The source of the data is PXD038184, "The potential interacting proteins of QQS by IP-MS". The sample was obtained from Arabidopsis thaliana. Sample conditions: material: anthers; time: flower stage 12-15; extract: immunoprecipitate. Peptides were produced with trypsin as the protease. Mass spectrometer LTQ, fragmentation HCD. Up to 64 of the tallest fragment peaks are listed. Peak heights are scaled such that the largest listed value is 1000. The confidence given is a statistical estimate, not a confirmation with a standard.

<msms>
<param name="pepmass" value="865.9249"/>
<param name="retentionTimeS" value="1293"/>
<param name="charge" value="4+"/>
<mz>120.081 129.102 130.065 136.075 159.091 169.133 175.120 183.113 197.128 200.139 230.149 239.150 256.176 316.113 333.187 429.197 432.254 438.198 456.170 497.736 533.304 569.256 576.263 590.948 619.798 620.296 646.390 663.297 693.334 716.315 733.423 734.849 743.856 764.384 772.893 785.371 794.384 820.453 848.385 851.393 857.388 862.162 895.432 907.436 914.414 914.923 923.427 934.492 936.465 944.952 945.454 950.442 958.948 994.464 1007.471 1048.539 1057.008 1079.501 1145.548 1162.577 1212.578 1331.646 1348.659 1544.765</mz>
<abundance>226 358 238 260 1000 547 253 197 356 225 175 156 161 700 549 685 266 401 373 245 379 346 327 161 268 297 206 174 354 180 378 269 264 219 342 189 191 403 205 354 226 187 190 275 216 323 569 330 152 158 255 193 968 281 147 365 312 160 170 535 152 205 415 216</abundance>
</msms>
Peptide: VRPSSAH(+57.02)DSPFFTTNSGAPVWNNNSSLTVGTR
How sure: 0.45
Also possible: VRPSSAHD(+57.02)SPFFTTNSGAPVWNNNSSLTVGTR (prob. 0.25)
Ions assigned (top candidate): 120.081 is b2-NH3++; 159.091 is W immonium; 169.133 is int(PV-CO); 175.120 is y1; 197.128 is int(PV); 239.150 is b2-NH3; 256.176 is b2; 333.187 is y3; 432.254 is y4; 497.736 is b9++; 533.304 is y5; 619.798 is b11++; 620.296 is b11++ 13C; 646.390 is y6; 693.334 is b12++; 733.423 is y7; 734.849 is b13-H2O++; 743.856 is b13++; 764.384 is y14-NH3++; 772.893 is y14++; 785.371 is b14-H2O++; 794.384 is b14++; 820.453 is y8; 851.393 is b15++; 907.436 is b8; 914.414 is b17-H2O++; 914.923 is b17-NH3++; 923.427 is b17++; 934.492 is y9; 950.442 is b18-NH3++; 958.948 is b18++; 994.464 is b9; 1007.471 is b19++; 1048.539 is y10; 1057.008 is b20++; 1145.548 is y11-NH3; 1162.577 is y11; 1331.646 is y12-NH3; 1348.659 is y12; 1544.765 is y14